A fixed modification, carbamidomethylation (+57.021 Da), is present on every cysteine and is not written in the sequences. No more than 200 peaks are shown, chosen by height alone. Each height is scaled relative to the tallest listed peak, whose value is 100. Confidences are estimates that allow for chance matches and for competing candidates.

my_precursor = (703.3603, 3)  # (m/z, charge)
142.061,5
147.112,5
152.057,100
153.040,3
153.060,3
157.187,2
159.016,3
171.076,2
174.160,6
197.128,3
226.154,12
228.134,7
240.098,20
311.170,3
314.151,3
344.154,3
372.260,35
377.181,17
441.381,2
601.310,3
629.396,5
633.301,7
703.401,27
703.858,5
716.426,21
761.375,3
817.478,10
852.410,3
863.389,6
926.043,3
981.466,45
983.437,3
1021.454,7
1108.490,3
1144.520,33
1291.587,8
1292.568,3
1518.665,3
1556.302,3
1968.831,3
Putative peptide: (pyro)-QQVEDRLEYFTSGTVPKK, probability 99%
PTMs: cyclisation to pyroglutamate on the N-terminus | Theoretical neutral mass: 2107.0586 Da | Precursor mass error: +0.2 ppm | Share of listed intensity explained: 48% | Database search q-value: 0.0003 | Source protein: Nucleolar protein 56 (nol-56, Q21276) | Location: 405-422 | Organism: Caenorhabditis elegans
Annotated peaks: 147.112: y1, 197.128: internal VP, 226.154: internal PK, 228.134: internal QV, 240.098: b2, 311.170: a3, 372.260: y3, 629.396: y6, 716.426: y7, 817.478: y8, 852.410: b7, 981.466: b8, 1144.520: b9, 1291.587: b10, 1518.665: b13-H2O

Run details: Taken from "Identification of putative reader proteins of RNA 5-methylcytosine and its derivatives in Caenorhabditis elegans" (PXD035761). The analysed material came from Caenorhabditis elegans. The proteins were cleaved with trypsin. The instrument used was Q Exactive. Multiply charged fragments may be listed at their singly charged m/z, since the data were charge-deconvoluted.